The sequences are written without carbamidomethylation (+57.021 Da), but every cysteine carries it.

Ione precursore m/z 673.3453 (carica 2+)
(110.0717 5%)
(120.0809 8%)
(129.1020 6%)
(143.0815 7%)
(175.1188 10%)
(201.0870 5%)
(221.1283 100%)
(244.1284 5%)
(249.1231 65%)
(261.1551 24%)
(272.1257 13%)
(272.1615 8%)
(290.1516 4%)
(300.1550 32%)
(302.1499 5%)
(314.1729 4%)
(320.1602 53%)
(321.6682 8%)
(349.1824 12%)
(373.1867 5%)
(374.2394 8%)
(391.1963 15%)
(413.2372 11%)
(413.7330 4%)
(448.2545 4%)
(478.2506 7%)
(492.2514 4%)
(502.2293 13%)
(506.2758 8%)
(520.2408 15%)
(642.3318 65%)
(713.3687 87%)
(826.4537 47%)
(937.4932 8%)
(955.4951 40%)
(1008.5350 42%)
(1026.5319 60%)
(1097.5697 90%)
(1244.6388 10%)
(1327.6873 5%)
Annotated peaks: 175.1188 is y1, 349.1824 is y3, 448.2545 is y4, 642.3318 is y6, 321.6682 is y6 2+, 713.3687 is y7, 826.4537 is y8, 413.7330 is y8 2+, 955.4951 is y9, 478.2506 is y9 2+, 1026.5319 is y10, 1097.5697 is y11, 1244.6388 is y12, 249.1231 is b2, 320.1602 is b3, 391.1963 is b4, 520.2408 is b5, 937.4932 is y9-H2O, 302.1499 is b3-H2O, 373.1867 is b4-H2O, 502.2293 is b5-H2O, 221.1283 is a2, 143.0815 is int(AA), 201.0870 is int(AE), 244.1284 is int(GVS), 272.1257 is int(AAE), 290.1516 is int(FAA), 314.1729 is int(AEI), 110.0717 is immonium H, 120.0809 is immonium F
Candidates, best first:
#1 TFAAEIAHGVSSR, probability 99%
Formula: C58H92N18O19
Calculated mass: 1344.6786 Da
Intensity explained: 84%

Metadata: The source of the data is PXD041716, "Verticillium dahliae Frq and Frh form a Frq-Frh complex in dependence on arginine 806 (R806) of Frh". Derived from Verticillium dahliae JR2. The sample: strain: JR2; material: mycelium; medium: simulated xylem medium; time: 2 days; extract: GFP pull-down eluate. Digestion of the proteins employed trypsin. Instrument | Q Exactive HF. Peaks come from MaxQuant's processed lists, in which most multiply charged fragments are given as 1+.